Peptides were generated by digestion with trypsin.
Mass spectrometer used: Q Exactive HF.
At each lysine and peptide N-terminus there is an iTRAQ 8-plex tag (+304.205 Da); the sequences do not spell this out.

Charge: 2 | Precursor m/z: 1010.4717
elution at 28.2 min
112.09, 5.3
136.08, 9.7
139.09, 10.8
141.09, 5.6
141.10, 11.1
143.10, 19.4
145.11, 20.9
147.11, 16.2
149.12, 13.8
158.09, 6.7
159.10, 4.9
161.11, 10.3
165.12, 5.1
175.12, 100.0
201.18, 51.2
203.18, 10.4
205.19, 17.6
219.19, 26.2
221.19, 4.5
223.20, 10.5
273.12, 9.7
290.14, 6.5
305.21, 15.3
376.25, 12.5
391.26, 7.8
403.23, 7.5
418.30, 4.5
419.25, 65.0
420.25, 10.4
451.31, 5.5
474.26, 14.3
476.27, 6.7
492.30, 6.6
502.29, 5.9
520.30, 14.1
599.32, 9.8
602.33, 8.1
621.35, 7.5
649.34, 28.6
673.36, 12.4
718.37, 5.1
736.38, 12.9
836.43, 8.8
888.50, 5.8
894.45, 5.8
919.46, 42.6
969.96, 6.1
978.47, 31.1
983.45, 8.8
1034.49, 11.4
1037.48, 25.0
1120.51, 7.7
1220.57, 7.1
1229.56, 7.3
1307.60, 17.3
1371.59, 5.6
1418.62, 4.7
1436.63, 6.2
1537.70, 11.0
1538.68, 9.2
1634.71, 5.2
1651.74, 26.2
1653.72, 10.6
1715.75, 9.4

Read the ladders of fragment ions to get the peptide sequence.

Precursor m/z 1010.4717, charge 2+, neutral mass 2018.929 Da.

Starting from water plus a proton (19.018), the y series reads from the C-terminus:
y1 175.12: +156.10 = R
y2 290.14: +115.02 = D
y3 403.23: +113.09 = L/I
y4 474.26: +71.03 = A
y5 602.33: +128.07 = Q
y6 673.36: +71.03 = A
y7 836.43: +163.07 = Y
y8 983.45: +147.02 = M(+15.99)
y ion 1371.59: +388.14 = a gap of unknown composition
Subtracting the last y ion from MH+: 648.35 = a gap of unknown composition

From the N-terminus, the b series, with one proton (1.007) as its origin:
b1 419.25: +418.24 = N with the terminal +304.21
b2 520.30: +101.05 = T
b3 649.34: +129.04 = E
b4 736.38: +87.04 = S
b6 1037.48: +301.10 = tentatively D + W, order unknown
b ion 1418.62: +381.14 = a gap of unknown composition

These steps get as far as NTES[301.10]M[+15.9949]YAQALDR, leaving the gaps open. I and L are not distinguished.

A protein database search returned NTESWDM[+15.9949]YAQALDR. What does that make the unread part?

301.10: WD, 301.106 by calculation
The peptide's calculated mass is 2018.931 Da.

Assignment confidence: 99%
Identified fragments: 112.09: imm(R-NH3), 136.08: imm(Y), 158.09: y1-NH3, 175.12: y1, 273.12: y2-NH3, 290.14: y2, 305.21: cleaved tag, 391.26: a1, 403.23: y3, 419.25: b1, 474.26: y4, 492.30: a2, 502.29: b2-H2O, 520.30: b2, 602.33: y5, 621.35: a3, 649.34: b3, 673.36: y6, 718.37: b4-H2O, 736.38: b4, 836.43: y7, 919.46: y8-CH4SO, 978.47: prec-CH4SO 2+, 983.45: y8, 1034.49: y9-CH4SO, 1037.48: b6, 1120.51: b7-CH4SO, 1220.57: y10-CH4SO, 1307.60: y11-CH4SO, 1371.59: y11, 1418.62: b9, 1436.63: y12-CH4SO